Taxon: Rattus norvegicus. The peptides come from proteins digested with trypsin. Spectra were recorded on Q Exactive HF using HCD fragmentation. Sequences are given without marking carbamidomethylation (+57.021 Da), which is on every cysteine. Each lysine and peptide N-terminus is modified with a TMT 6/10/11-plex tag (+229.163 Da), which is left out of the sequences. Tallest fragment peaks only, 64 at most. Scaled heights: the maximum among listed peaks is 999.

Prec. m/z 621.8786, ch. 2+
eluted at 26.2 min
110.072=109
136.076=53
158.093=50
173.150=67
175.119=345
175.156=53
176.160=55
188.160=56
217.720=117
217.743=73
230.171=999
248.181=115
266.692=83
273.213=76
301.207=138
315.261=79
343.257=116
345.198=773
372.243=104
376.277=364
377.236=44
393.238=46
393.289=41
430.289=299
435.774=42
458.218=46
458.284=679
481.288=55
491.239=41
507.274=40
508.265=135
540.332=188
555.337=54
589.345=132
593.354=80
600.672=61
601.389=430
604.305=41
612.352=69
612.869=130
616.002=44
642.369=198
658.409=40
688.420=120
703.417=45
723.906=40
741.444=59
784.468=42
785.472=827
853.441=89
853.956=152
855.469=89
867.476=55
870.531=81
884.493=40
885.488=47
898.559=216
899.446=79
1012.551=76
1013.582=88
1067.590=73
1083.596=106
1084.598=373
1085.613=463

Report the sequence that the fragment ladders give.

The 2+ precursor at m/z 621.8786 corresponds to a neutral mass of 1241.743 Da.

The y-ion series, read from the C-terminus, with a start of 19.018 (water plus a proton):
y1 376.277: +357.259 = K(+229.16)
y3 601.389: +225.112 = maybe P + Q; order not shown
y4 688.420: +87.031 = S
y5 785.472: +97.052 = P
y6 898.559: +113.087 = L/I
Last y -> MH+ (whole peptide): 344.19 = D with the terminal +229.16

b ladder, read from the N-terminal end, beginning with a proton (1.007):
b1 345.198: +344.191 = D with the terminal +229.16
b2 458.284: +113.086 = L/I
b3 555.337: +97.053 = P
b4 642.369: +87.032 = S
b6 867.476: +225.107 = maybe P + Q; order not shown
From the final b ion to the full peptide (MH+, water subtracted): 357.26 = K(+229.16)

Putting the steps together: DLPS{225.107}K. This is not a full sequence. I and L are not distinguished.

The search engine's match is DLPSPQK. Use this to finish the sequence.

The gap of 225.107 is PQ, calculated 225.111.
Total: 1241.739 Da calculated, 1241.743 Da from the precursor.

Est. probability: 0.98
Peaks accounted for: 376.28 -> y1, 601.39 -> y3, 688.42 -> y4, 785.47 -> y5, 393.24 -> y5^2, 898.56 -> y6, 345.20 -> b1, 458.28 -> b2, 555.34 -> b3, 642.37 -> b4, 867.48 -> b6, 430.29 -> a2, 612.87 -> precursor-H2O^2, 230.17 -> tag ion